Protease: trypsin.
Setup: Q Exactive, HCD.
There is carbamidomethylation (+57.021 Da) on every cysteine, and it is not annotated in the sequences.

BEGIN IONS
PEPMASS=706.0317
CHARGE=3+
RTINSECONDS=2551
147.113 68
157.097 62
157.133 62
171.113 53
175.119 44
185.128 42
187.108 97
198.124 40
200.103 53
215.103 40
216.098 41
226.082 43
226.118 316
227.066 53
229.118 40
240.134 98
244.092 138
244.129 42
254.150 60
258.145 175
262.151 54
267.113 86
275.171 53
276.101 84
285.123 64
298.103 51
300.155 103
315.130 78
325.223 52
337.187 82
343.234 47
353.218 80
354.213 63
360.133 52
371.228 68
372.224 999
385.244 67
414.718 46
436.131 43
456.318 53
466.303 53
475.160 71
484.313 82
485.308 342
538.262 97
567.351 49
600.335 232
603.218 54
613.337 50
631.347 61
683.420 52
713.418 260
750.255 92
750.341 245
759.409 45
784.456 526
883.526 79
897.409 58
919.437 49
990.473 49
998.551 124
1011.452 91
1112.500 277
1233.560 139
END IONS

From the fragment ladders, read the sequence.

The precursor m/z of 706.0317 at charge 3+ translates to a neutral mass of 2115.073 Da.

y series, reading in from the C-terminus, initial value water plus a proton (19.018):
y1 147.113: +128.095 = K
y2 275.171: +128.058 = Q
y3 372.224: +97.053 = P
y4 485.308: +113.084 = L/I
y5 600.335: +115.027 = D
y6 713.418: +113.083 = L/I
y7 784.456: +71.038 = A
y8 883.526: +99.070 = V
y9 998.551: +115.025 = D
From the final y ion to the full peptide (MH+): 1117.53 = a stretch of undetermined residues

b ladder as read from the N-terminus, with a proton (1.007) as the base:
b? 157.097: +156.090 = a gap that could be R, or G + V
b? 258.145: +101.048 = T
b? 371.228: +113.083 = L/I
b? 484.313: +113.085 = L/I
b? 631.347: +147.034 = M(+15.99)
b? 759.409: +128.062 = Q
b? 919.437: +160.028 = C(+57.02)
b? 990.473: +71.036 = A
b? 1233.560: +243.087 = a gap that could be D + Q, or E + N, or G + W

Given the precursor mass, the b ion at 990.473 and the y ion at 998.551 break bonds that are 128.06 apart: Q

Together the steps give <156.090>TLLM[+15.9949]QCAQDVALDLPQK, with each open stretch written as its mass. I and L are not distinguished.

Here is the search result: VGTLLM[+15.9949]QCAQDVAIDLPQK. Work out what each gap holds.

VG weighs 156.090, for the gap of 156.090.
Peptide mass: 2115.070 Da (calculated).

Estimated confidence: 0.99
Labelled peaks: 147.11 = y1, 157.10 = b2, 157.13 = int AI-CO, 171.11 = int VA, 185.13 = int AI, 187.11 = int DV-CO, 198.12 = int PQ-CO, 200.10 = int AQ, 215.10 = int DV, 216.10 = int QD-CO, 226.12 = int PQ, 229.12 = int ID, 240.13 = b3-H2O, 244.09 = int QD, 258.15 = b3, 275.17 = y2, 276.10 = int M[+15.9949]Q, 300.16 = int AID, 315.13 = int AQD, 343.23 = a4, 353.22 = b4-H2O, 354.21 = y3-H2O, 360.13 = int QCA, 371.23 = b4, 372.22 = y3, 385.24 = int GTLL, 436.13 = int M[+15.9949]QC, 456.32 = a5, 466.30 = b5-H2O, 475.16 = int CAQD, 484.31 = b5, 485.31 = y4, 567.35 = b6-CH4SO, 600.34 = y5, 613.34 = b6-H2O, 631.35 = b6, 713.42 = y6, 759.41 = b7, 784.46 = y7, 883.53 = y8, 919.44 = b8, 990.47 = b9, 998.55 = y9, 1233.56 = b11